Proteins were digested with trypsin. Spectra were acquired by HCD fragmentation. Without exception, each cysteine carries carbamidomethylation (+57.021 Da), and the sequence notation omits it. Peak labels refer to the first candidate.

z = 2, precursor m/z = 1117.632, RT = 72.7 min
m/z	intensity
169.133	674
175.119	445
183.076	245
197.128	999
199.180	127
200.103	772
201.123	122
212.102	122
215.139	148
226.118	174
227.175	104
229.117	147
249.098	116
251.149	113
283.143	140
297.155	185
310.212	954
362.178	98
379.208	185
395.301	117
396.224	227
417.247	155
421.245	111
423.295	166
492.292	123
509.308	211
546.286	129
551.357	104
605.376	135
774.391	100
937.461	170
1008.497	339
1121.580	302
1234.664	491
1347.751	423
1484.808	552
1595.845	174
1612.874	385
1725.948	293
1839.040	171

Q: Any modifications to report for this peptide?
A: No reportable modification.

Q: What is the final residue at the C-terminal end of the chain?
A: Arginine, written R.

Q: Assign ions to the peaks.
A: 197.128 [int(PV)], 310.212 [int(PVL)], 200.103 [b2], 169.133 [int(PV-CO)], 1484.808 [y12], 1234.664 [y10], 175.119 [y1], 1347.751 [y11], 1612.874 [y13], 1008.497 [y8], 1121.580 [y9], 1725.948 [y14], 183.076 [b2-NH3], 396.224 [b4], 509.308 [b5], 379.208 [int(LQH)], 297.155 [b3], 1595.845 [y13-NH3], 226.118 [int(QP)], 1839.040 [y15], 937.461 [y7], 423.295 [int(PVLL)], 417.247 [y3], 229.117 [int(VE)], 546.286 [y4], 199.180 [int(LL-CO)], 492.292 [int(LLQH)], 201.123 [int(VE-CO)], 251.149 [int(HL)], 227.175 [int(LL)], 551.357 [int(PVLLQ)], 774.391 [y6]

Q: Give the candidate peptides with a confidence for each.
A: AQPVLLQHLLLAYVEEIER
Probability correct: 0.99